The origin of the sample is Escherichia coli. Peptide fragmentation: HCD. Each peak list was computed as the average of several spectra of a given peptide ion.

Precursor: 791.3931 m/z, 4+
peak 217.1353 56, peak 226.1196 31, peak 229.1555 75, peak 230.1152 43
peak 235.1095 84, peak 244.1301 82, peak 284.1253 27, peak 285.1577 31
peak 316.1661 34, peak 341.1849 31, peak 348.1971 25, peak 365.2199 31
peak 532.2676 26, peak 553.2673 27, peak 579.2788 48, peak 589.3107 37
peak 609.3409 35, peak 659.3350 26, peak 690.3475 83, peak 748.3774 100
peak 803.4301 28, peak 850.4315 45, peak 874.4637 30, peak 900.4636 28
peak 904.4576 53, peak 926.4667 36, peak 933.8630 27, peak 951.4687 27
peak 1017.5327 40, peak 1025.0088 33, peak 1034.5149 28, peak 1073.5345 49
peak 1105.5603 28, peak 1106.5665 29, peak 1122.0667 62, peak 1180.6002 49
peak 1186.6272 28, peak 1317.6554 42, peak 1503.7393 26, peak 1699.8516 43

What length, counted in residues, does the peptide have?
Peptide length = 26 residues.

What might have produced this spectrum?
1. AYLSQQQTPPFAMPVWHYLTLHQYDK (confidence 0.99)

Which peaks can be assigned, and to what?
553.2673 = y4, 690.3475 = y5, 803.4301 = y6, 904.4576 = y7, 1180.6002 = y9, 1317.6554 = y10, 659.3350 = y10^2+, 1503.7393 = y11, 1699.8516 = y13, 850.4315 = y13^2+, 951.4687 = y15^2+, 1025.0088 = y16^2+, 1122.0667 = y18^2+, 748.3774 = y18^3+, 235.1095 = b2, 348.1971 = b3, 1017.5327 = b9, 1073.5345 = b18^2+, 244.1301 = y2-H2O, 230.1152 = internal QT, 316.1661 = internal PFA

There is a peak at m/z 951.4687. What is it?
The identity of the m/z 951.4687 peak is y15^2+: the last 15 residues (AMPVWHYLTLHQYDK), charge 2+.

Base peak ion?
m/z 748.3774, ion y18^3+, the last 18 residues (PPFAMPVWHYLTLHQYDK), charge 3+.

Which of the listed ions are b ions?
b2, b3, b9 and b18.

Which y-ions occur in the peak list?
y4, y5, y6, y7, y9, y10, y11, y13, y15, y16 and y18.